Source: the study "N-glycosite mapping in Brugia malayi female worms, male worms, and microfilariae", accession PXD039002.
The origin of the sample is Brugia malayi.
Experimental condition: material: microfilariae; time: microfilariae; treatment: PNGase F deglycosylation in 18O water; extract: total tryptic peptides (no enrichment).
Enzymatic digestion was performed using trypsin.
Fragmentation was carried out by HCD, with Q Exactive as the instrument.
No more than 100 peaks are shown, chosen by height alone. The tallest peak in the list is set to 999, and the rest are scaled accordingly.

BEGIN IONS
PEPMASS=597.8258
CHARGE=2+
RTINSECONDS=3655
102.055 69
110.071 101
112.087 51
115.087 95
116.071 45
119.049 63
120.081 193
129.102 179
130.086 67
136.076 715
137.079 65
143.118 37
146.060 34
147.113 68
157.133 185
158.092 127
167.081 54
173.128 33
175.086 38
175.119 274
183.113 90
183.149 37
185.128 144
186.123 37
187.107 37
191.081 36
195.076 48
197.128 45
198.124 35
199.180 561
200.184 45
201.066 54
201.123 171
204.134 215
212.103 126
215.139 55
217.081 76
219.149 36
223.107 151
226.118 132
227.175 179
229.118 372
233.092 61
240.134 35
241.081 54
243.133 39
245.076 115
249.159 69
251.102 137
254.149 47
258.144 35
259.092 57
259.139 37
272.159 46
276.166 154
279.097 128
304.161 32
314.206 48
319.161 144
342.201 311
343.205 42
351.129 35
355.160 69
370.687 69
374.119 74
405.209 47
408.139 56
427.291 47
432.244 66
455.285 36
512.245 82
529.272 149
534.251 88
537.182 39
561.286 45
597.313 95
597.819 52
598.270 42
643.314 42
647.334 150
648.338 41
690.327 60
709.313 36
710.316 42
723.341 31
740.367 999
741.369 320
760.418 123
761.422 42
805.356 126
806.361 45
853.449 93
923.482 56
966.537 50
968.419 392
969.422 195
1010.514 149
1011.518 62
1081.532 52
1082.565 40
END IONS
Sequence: LASYLLEETR
How sure: probable, 90%
Lower-ranked matches: none close
Chemical formula: C53H87N13O18; Monoisotopic mass: 1193.6292 Da; Precursor mass error: +6.6 ppm; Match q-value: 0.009; Species: Brugia malayi; Residues whose order the peaks leave open: L1-A2
Explained peaks:
Y immonium	136.076
y1	175.119
a2	157.133
y2	276.166
y5	647.334
y8	1010.514
b2	185.128
y1-NH3	158.092
y6	760.418
y4	534.251
E immonium	102.055
Y immonium isotope	137.079
y8 isotope	1011.518
y7	923.482
precursor++	597.819
R-NH3 immonium	112.087
y3	405.209
b3-H2O	254.149
b3	272.159
y6 isotope	761.422
y5 isotope	648.338
y2-NH3	259.139
Likely also present: IDIIPNPQER, charge 2, m/z 597.83; its peaks: b2 229.118, y2 304.161, b3 342.201, b4 455.285, y4 529.272, y5 643.314, y6 740.367, y7 853.449, y8 966.537